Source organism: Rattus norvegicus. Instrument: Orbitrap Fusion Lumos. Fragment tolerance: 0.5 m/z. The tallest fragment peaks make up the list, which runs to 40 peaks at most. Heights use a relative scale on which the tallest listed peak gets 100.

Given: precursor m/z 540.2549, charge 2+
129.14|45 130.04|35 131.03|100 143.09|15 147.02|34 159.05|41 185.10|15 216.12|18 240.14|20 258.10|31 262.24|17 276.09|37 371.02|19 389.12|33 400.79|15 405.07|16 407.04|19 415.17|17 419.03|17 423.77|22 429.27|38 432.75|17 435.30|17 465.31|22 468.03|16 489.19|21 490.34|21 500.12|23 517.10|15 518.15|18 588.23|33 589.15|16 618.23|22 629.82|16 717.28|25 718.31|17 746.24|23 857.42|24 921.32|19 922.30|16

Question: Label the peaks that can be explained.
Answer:
* 147.02 = y(1) +K
* 276.09 = y(2) +E
* 389.12 = y(3) +L
* 517.10 = y(4) +Q
* 588.23 = y(5) +A
* 717.28 = y(6) +E
* 432.75 = y(7)++ +M[Oxidation]
* 921.32 = y(8) +G
* 159.05 = b(2) +SA
* 216.12 = b(3) +G
* 258.10 = y(2)-H2O
* 500.12 = y(4)-NH3
* 423.77 = y(7)-H2O++
* 131.03 = a(2)
* 589.15 = y(5) 13C

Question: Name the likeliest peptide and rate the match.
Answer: SAGM[Oxidation]EAQLEK
Estimated confidence: almost certain, 99%

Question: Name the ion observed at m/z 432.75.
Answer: The identity of the m/z 432.75 peak is y(7)++: the last 7 residues (MEAQLEK), charge 2+.